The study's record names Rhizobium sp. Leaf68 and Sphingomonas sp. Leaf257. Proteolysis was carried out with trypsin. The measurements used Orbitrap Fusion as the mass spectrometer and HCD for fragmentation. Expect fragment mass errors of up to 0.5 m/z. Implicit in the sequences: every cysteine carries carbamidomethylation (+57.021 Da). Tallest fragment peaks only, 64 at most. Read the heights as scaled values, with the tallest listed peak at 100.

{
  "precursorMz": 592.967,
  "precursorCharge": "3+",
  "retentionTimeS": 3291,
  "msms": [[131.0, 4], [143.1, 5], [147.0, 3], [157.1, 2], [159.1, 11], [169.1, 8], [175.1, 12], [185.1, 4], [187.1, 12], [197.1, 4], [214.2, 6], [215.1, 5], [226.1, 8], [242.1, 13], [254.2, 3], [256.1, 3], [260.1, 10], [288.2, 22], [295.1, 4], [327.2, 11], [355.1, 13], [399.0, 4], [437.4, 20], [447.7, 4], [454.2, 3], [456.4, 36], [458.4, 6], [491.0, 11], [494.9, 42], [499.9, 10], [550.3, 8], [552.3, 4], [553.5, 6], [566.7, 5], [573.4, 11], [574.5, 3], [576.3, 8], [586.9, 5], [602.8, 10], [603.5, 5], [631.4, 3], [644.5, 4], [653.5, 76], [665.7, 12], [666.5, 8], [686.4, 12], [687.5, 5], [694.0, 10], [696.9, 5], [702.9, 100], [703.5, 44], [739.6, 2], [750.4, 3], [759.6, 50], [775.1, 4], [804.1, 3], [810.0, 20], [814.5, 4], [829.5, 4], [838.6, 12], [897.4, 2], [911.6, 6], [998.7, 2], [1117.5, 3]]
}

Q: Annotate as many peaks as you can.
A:
131.0: a2
157.1: y1-18
175.1: y1
187.1: b4^2
242.1: b3-18
260.1: b3
288.2: y2
355.1: b4-18
437.4: y6^2
454.2: b5-18
494.9: y7^2
552.3: y8^2
573.4: b6
574.5: b6 isotope
602.8: y9^2
653.5: y10^2
694.0: y11-18^2
702.9: y11^2
750.4: y12-18^2
759.6: y12^2
810.0: y13^2
829.5: y14-18^2
838.6: y14^2

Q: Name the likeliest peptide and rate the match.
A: TGTIVTTDDRNWELR
Match confidence: 99%

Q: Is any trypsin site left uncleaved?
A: Number missed: 1, directly after R10.

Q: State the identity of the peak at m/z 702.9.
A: Peak at m/z 702.9, assigned y11^2: the last 11 residues (VTTDDRNWELR), charge 2+.

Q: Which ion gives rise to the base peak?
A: The signal at m/z 702.9 corresponds to y11^2, namely the last 11 residues (VTTDDRNWELR), charge 2+.

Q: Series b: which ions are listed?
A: b3, b4 and b6.